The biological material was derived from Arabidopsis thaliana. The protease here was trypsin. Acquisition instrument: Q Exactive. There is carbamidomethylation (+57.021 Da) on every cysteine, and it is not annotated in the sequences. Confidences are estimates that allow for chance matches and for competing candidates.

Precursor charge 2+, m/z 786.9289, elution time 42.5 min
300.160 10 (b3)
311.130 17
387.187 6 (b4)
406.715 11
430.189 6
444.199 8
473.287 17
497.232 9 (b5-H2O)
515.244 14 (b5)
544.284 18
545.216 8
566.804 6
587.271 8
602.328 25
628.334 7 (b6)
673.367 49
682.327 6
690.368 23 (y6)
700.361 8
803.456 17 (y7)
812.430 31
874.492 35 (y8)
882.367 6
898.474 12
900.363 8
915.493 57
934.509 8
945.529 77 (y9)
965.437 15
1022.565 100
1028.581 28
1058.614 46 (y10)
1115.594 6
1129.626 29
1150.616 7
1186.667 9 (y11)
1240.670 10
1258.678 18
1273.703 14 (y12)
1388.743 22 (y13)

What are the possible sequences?
ALDSQIAALSEDIVK
Probability correct: 0.99
Apparently also in the isolation window: NSDIDPQEAQQTLEIAEANLR/3 at m/z 785.72, with y4 = 473.287 | y5 = 602.328 | y6 = 673.367 | y8 = 915.493 | y9 = 1028.581 | y10 = 1129.626